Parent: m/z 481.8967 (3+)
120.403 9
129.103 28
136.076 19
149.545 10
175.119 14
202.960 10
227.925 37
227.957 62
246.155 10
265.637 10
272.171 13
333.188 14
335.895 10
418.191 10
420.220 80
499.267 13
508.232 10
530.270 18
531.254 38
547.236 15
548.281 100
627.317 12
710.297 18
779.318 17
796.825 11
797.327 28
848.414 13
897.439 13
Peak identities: {"175.119": "y1", "246.155": "y2", "333.188": "y3", "420.220": "y4", "548.281": "y5", "897.439": "y8", "418.191": "b4", "547.236": "b5", "710.297": "b6", "797.327": "b7", "530.270": "y5-H2O", "531.254": "y5-NH3", "265.637": "y5-H2O++", "779.318": "b7-H2O", "136.076": "immonium Y"}
Top hit: SSDKEYSVQSSAR (0.99)
Modified residues: none | Formula: C58H94N18O25 | Bond coverage: 9 of 12 | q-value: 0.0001 | Source protein: Rho GTPase-activating protein 6 (Arhgap6, O54834) | Location: 570-582 | Taxon: Mus musculus | Measured neutral mass: 1442.668 Da

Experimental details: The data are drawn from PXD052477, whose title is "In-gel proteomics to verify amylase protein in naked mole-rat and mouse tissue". Species in the dataset: Mus musculus and Heterocephalus glaber. The sample: extract: in-gel tryptic digest. Proteolysis: trypsin. The measurements used Orbitrap Exploris 480 as the mass spectrometer and HCD for fragmentation.